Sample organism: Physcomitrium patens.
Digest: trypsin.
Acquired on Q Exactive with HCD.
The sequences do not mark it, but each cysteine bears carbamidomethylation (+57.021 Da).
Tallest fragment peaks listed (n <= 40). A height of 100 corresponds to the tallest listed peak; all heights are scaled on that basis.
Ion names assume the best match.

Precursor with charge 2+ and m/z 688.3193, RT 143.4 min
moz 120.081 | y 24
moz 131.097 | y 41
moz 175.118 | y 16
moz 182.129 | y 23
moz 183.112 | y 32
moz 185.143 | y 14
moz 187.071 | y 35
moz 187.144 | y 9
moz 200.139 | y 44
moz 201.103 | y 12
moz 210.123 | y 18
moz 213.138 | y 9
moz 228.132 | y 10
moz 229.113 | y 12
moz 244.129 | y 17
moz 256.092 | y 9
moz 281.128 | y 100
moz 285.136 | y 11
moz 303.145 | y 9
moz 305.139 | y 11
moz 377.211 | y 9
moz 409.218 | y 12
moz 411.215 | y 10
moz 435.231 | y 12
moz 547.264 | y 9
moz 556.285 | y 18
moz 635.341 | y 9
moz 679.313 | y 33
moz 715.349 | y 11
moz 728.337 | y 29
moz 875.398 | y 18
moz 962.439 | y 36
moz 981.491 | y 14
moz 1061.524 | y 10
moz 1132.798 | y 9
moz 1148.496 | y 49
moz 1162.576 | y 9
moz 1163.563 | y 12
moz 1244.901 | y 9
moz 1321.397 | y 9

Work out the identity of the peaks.
175.118	y1 +R
409.218	y3 +SF
556.285	y4 +F
728.337	y6 +GD
875.398	y7 +F
962.439	y8 +S
1148.496	y10 +GE
228.132	b2 +QV
210.123	b2-H2O
200.139	a2
679.313	parent-H2O^2
120.081	Imm-F

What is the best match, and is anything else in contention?
QVGESFGDFSFR (confidence 0.99)

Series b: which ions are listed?
b2.

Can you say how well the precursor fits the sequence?
We calculate m/z 688.3175, so the error is +2.6 ppm.

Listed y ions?
y1, y3, y4, y6, y7, y8 and y10.